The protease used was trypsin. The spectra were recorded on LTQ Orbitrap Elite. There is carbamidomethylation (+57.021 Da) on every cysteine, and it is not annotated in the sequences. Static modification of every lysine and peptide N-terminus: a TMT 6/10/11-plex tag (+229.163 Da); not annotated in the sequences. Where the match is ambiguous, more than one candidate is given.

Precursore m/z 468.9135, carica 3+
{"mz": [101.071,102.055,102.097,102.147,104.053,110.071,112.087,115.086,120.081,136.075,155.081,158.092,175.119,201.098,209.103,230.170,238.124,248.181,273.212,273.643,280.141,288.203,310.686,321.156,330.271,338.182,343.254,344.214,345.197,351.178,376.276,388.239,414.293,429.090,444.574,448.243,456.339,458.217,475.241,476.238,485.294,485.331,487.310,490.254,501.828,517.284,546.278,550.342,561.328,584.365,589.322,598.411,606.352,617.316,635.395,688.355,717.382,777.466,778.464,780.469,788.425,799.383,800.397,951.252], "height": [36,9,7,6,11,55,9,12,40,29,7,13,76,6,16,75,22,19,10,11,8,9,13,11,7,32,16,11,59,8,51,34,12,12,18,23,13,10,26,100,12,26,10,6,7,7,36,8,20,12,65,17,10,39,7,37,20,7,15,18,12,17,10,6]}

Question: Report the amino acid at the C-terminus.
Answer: R, arginine.

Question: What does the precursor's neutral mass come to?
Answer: 1403.719 Da, the result of (m/z minus 1.00728) times 3.

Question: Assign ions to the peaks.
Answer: 175.119 = y1, 338.182 = y2, 475.241 = y3, 238.124 = y3^2, 546.278 = y4, 273.643 = y4^2, 617.316 = y5, 688.355 = y6, 345.197 = b1, 476.238 = b2, 589.322 = b3, 717.382 = b4, 788.425 = b5, 158.092 = y1-NH3, 321.156 = y2-NH3, 458.217 = y3-NH3, 799.383 = y7-NH3, 448.243 = a2, 561.328 = a3, 209.103 = AH internal, 280.141 = AAH internal, 351.178 = AAAH internal, 101.071 = imm Q, 104.053 = imm M, 110.071 = imm H, 112.087 = imm R-NH3, 136.075 = imm Y, 230.170 = tag ion

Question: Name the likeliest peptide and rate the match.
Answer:
1) DMLQAAAHYR (0.99)